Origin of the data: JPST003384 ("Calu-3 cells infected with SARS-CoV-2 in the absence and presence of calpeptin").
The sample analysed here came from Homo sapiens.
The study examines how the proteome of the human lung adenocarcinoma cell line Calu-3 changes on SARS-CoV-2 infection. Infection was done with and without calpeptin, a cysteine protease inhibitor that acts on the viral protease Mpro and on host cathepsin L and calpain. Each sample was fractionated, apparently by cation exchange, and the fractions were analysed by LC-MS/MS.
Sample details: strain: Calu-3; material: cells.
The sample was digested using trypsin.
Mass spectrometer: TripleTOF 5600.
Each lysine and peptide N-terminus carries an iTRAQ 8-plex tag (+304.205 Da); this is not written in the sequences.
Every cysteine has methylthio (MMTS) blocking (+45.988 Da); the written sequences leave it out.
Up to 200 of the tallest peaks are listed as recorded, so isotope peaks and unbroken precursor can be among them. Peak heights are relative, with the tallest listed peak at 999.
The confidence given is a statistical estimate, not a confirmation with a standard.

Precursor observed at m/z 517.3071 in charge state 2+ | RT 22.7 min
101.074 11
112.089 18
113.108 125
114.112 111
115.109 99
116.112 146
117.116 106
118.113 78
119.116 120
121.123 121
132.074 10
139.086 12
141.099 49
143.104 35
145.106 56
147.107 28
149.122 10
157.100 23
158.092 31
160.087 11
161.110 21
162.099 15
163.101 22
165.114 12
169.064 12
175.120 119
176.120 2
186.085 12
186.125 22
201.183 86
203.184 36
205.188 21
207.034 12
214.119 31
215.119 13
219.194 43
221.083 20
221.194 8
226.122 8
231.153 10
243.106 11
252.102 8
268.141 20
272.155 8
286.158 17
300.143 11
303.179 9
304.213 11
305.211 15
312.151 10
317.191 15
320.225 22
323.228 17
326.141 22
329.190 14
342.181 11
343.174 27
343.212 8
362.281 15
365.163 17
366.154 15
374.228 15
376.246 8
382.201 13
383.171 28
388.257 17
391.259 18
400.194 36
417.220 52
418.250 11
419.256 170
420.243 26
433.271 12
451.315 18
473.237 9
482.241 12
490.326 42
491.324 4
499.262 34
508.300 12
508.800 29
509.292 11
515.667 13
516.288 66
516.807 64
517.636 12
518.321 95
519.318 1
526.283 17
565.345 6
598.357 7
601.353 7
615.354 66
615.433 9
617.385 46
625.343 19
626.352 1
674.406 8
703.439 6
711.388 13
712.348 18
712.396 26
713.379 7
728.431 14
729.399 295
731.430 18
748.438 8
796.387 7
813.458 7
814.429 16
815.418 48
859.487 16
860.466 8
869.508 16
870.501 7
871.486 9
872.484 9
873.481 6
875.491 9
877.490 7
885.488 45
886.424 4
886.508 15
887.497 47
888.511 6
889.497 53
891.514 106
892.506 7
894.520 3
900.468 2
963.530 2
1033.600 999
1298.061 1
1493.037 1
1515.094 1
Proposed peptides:
  NVVGGQR: 0.80
Measured neutral mass: 1032.600 Da
Peaks accounted for: y1 +R 175.120 | y2 +Q 303.179 | y4 +GG 417.220 | y6 +VV 615.354 | b1 +N 419.256 | b3 +VV 617.385 | b4 +G 674.406 | b5 +G 731.430 | b6 +Q 859.487 | y1-NH3 158.092 | y3-NH3 343.174 | y4-NH3 400.194 | y5-NH3 499.262 | a1 391.259 | a2 490.326 | a5 703.439 | precursor-H2O²⁺ 508.300 | precursor-NH3²⁺ 508.800 | precursor 1033.600 | int. VGG 214.119 | int. GGQ 243.106 | tag ion 305.211 | reporter 113.108 | reporter 114.112 | reporter 115.109 | reporter 116.112 | reporter 117.116 | reporter 118.113 | reporter 119.116 | reporter 121.123